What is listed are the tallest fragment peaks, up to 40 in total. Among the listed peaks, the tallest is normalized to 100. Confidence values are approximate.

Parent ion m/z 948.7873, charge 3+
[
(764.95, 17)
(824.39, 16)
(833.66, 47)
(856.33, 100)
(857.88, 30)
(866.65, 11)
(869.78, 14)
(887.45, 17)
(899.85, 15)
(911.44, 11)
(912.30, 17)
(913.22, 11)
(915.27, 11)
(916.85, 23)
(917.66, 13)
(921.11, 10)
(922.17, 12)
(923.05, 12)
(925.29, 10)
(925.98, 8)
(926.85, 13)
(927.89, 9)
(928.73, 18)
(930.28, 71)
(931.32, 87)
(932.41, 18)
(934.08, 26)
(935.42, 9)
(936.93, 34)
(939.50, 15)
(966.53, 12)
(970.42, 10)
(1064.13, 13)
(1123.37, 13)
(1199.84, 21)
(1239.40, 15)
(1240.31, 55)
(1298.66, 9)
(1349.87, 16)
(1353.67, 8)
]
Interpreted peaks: 824.39 (y7), 764.95 (y13²⁺), 857.88 (y15²⁺), 1064.13 (y19²⁺), 1199.84 (y22²⁺), 1349.87 (b25²⁺), 935.42 (y8-H2O), 1298.66 (b13-H2O)
Possible sequences:
* C[Methylthio]LALGTIDTPVSVSNM[Oxidation]NLEDSTQFVK | 0.90
Precursor mass error: +0.3 ppm; Intensity explained: 15%; Bond coverage: 6 of 25; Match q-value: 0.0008; Protein's organism: Caenorhabditis elegans

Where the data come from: The study's record names Caenorhabditis elegans and Homo sapiens. Conditions of this sample: material: whole worms; genotype: HA::PAQR-2 (endogenous tag); extract: anti-HA immunoprecipitate; method: Orbitrap Fusion, CID ion trap. The digestion used trypsin. Fragmentation used: CID. Low-resolution MS/MS; allow 0.5 m/z on fragment masses.